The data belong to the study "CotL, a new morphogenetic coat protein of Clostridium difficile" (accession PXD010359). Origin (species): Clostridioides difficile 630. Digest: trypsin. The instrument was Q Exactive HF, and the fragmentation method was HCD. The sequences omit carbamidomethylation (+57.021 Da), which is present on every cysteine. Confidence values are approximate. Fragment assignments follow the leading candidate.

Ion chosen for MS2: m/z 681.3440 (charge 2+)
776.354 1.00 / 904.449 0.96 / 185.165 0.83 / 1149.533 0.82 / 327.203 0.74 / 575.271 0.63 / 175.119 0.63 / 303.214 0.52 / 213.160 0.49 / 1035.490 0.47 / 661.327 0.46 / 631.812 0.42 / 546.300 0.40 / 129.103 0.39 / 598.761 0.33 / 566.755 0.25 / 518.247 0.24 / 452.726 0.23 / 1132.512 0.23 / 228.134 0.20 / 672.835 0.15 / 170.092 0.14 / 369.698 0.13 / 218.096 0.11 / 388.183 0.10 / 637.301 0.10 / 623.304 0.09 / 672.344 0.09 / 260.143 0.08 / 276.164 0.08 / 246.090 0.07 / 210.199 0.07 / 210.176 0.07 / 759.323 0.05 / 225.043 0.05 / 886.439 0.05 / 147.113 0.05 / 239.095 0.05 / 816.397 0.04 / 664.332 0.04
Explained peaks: 175.119 = y1; 303.214 = y2; 546.300 = y4; 661.327 = y5; 776.354 = y6; 904.449 = y7; 452.726 = y7²⁺; 1035.490 = y8; 518.247 = y8²⁺; 1149.533 = y9; 575.271 = y9²⁺; 631.812 = y10²⁺; 213.160 = b2; 327.203 = b3; 816.397 = b7; 759.323 = y6-NH3; 886.439 = y7-H2O; 1132.512 = y9-NH3; 566.755 = y9-NH3²⁺; 623.304 = y10-NH3²⁺; 185.165 = a2; 672.344 = p-H2O²⁺; 672.835 = p-NH3²⁺; 218.096 = NM-CO internal; 228.134 = LN internal; 246.090 = NM internal; 260.143 = MK internal
ID: VLNMKDDNEKR [confident, 99%]
Chemical formula: C55H96N18O20S; Precursor error: -2.5 ppm; Backbone bonds with an ion: 9 of 10; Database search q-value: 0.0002; Species: Clostridioides difficile; Order taken from the database: N8-E9